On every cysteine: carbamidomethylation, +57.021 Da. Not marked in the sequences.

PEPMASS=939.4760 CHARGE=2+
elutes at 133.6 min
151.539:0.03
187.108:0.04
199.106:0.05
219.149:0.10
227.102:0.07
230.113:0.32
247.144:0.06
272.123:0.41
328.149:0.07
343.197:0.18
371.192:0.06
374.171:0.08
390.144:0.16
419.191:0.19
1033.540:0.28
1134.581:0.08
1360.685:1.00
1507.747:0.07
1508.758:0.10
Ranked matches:
- VGDVFPETPVIQYGNSR (confidence 90%)
Theoretical neutral mass: 1876.9319 Da
Error: +2.9 ppm
Explained intensity: 83%
Bond coverage: 5 of 16
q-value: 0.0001
Protein: Tyrosine porin OpdT (opdT, Q9I0X7)
Protein positions: 149-165
Precursor neutral mass: 1876.937 Da
Order not fixed by the main ion series: V1-D3, P6-E7, P9-R17
Fragment assignments: 199.11 -> TP internal, 219.15 -> VF-CO internal, 227.10 -> PE internal, 247.14 -> VF internal, 272.12 -> b3, 328.15 -> PET internal, 343.20 -> a4, 371.19 -> b4, 374.17 -> FPE internal, 419.19 -> GDVF internal, 1033.54 -> y9, 1134.58 -> y10, 1360.69 -> y12, 1507.75 -> y13, 1508.76 -> y13 M+1

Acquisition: The biological source of the sample is Pseudomonas aeruginosa PAO1. Sample details: material: cells; medium: M9 minimal medium; time: 16 h (mid-log phase). Enzyme used for proteolysis: trypsin. MS/MS acquired on Q Exactive.